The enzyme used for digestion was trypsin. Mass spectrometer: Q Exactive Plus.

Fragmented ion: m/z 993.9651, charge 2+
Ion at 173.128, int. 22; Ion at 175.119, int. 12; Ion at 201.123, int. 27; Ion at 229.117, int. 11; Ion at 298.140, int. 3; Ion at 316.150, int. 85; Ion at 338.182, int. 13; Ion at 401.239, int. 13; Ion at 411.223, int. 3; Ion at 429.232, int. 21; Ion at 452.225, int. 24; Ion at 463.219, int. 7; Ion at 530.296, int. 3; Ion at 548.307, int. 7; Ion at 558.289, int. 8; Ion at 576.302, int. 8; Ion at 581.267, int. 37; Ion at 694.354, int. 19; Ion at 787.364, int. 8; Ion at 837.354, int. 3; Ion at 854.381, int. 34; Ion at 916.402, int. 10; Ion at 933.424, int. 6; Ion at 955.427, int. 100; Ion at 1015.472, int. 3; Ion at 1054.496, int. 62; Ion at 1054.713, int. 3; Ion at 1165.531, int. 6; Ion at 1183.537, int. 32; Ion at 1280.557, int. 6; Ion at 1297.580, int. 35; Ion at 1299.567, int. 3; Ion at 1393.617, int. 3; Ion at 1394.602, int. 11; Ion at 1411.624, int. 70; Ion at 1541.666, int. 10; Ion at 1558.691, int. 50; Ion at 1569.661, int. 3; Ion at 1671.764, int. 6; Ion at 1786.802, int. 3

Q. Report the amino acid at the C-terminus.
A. R, arginine.

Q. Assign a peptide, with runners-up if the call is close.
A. SLDLFNNEVTC[Carbamidomethyl]IENYR, 0.99

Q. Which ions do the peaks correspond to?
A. 173.128 a2, 175.119 y1, 201.123 b2, 229.117 int LD, 298.140 b3-H2O, 316.150 b3, 338.182 y2, 401.239 a4, 411.223 b4-H2O, 429.232 b4, 452.225 y3, 548.307 a5, 558.289 b5-H2O, 576.302 b5, 581.267 y4, 694.354 y5, 787.364 b7-NH3, 837.354 y6-NH3, 854.381 y6, 916.402 b8-NH3, 933.424 b8, 955.427 y7, 1015.472 b9-NH3, 1054.496 y8, 1165.531 y9-H2O, 1183.537 y9, 1280.557 y10-NH3, 1297.580 y10, 1393.617 y11-H2O, 1394.602 y11-NH3, 1411.624 y11, 1541.666 y12-NH3, 1558.691 y12, 1671.764 y13, 1786.802 y14

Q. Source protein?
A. Acidic leucine-rich nuclear phosphoprotein 32 family member A (NEZAVI_LOCUS15345, A0A9P0HT45), residues 112 to 127.